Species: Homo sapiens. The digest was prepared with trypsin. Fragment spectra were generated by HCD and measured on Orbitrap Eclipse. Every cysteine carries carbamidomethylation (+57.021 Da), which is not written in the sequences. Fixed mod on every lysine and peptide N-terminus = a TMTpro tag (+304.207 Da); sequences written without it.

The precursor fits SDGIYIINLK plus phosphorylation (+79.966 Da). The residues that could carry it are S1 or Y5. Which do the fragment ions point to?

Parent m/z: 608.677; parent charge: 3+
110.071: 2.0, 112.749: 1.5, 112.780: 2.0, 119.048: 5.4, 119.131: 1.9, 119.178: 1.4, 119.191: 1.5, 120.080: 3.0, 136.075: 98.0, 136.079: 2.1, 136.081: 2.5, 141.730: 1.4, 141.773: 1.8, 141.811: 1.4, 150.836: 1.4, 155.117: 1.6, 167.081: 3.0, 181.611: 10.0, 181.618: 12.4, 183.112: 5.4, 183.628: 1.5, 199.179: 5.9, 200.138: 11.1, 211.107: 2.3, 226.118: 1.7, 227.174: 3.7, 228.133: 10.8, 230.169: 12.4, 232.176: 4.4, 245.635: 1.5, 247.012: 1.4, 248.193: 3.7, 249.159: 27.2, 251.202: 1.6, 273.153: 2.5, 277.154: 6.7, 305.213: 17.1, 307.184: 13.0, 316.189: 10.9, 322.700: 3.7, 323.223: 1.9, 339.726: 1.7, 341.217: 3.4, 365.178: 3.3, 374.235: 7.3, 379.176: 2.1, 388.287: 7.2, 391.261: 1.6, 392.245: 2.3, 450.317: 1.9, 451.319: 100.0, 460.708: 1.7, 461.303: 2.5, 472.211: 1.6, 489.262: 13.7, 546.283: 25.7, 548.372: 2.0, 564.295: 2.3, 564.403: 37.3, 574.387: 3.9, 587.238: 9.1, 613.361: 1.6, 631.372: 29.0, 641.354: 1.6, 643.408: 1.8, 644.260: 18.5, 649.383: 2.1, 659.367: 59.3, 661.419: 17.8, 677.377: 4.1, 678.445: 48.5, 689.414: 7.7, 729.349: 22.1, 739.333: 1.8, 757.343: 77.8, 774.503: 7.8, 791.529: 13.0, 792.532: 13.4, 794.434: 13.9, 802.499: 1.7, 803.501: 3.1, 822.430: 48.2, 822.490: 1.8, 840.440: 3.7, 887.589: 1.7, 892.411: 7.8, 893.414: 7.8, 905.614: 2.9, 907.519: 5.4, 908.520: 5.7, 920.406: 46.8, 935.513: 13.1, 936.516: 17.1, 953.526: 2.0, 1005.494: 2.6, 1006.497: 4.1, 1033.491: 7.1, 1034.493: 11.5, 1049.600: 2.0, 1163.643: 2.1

Answer: S1 (S(ph)DGIYIINLK). Placement on S1 fits b(2) at 587.238, b(3) at 644.260 and b(4) at 757.343; placement on Y5 does not.

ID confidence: 99%
Assigned peaks:
136.08 imm(Y)
199.18 internal-II-CO
200.14 internal-IN-CO
227.17 internal-II
228.13 internal-IN
249.16 internal-IY-CO
277.15 internal-IY
305.21 tag ion
339.73 y(3)++
341.22 internal-IIN
451.32 y(1)
472.21 b(1)
489.26 b(2)-H3PO4
546.28 b(3)-H3PO4
564.40 y(2)
587.24 b(2)
644.26 b(3)
659.37 b(4)-H3PO4
661.42 y(3)-NH3
678.45 y(3)
729.35 a(4)
739.33 b(4)-H2O
757.34 b(4)
774.50 y(4)-NH3
791.53 y(4)
792.53 y(4) isotope
822.43 b(5)-H3PO4
887.59 y(5)-NH3
892.41 a(5)
893.41 a(5) isotope
920.41 b(5)
935.51 b(6)-H3PO4
1005.49 a(6)
1033.49 b(6)